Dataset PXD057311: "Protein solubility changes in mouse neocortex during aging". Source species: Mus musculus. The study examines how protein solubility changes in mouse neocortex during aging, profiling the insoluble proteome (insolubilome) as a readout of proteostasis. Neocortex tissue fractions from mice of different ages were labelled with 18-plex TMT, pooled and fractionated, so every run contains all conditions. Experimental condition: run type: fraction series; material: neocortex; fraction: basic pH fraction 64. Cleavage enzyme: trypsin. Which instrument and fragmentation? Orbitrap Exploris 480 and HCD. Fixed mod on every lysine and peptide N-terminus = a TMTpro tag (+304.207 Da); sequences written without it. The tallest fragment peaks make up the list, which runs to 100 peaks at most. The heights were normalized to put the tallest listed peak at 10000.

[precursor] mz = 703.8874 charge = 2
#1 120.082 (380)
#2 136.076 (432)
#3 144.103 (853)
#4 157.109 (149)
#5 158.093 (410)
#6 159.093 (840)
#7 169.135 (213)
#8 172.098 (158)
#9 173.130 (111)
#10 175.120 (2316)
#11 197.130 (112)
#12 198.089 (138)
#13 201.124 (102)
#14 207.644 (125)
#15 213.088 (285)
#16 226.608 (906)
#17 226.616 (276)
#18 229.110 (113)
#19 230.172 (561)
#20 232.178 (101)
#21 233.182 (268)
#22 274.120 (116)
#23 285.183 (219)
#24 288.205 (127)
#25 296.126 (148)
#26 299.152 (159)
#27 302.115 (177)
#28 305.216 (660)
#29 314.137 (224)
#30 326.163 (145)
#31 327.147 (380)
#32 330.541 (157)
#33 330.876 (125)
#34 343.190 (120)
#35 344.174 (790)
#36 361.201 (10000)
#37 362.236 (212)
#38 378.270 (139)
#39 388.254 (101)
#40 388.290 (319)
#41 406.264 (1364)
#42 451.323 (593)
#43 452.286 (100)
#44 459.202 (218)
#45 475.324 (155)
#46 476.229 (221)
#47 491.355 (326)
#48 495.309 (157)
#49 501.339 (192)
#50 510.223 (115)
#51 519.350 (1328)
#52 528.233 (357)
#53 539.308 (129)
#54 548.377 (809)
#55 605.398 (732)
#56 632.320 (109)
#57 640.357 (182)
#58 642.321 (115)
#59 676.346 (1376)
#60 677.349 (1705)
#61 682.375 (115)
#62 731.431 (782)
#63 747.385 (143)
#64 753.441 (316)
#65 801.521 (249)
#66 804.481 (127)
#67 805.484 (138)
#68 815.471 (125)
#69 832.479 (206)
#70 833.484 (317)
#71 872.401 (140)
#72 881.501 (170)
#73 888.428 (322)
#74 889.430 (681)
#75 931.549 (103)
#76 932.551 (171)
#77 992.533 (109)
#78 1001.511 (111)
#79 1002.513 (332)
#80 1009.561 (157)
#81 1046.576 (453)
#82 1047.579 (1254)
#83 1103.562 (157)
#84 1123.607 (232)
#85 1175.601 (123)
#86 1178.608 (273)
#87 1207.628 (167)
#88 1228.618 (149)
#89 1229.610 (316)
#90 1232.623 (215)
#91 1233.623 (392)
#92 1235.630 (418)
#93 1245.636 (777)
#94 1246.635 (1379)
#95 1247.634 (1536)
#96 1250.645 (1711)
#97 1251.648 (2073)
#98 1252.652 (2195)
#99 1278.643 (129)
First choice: TLPDTVDWR
Match probability: 99%
Elemental formula: C57[13C]7H100N14[15N]2O19 | Calculated monoisotopic mass: 1405.7526 Da | Backbone bonds with an ion: 7 of 8 | Source protein: Cathepsin S (Ctss, O70370) | Species: Mus musculus
Marked peaks:
157.109,y1-H2O
158.093,y1-NH3
159.093,imm(W)
173.130,internal TV-CO
175.120,y1
201.124,internal TV
213.088,internal PD
274.120,internal DW-CO
296.126,internal PDT-H2O
302.115,internal DW
305.216,intact tag
314.137,internal PDT
343.190,y2-H2O
344.174,y2-NH3
361.201,y2
378.270,a1
406.264,b1
459.202,y3-NH3
476.229,y3
491.355,a2
501.339,b2-H2O
519.350,b2
528.233,internal PDTVD
676.346,y5
731.431,b4
804.481,a5
832.479,b5
888.428,y7
931.549,b6
1001.511,y8
1046.576,b7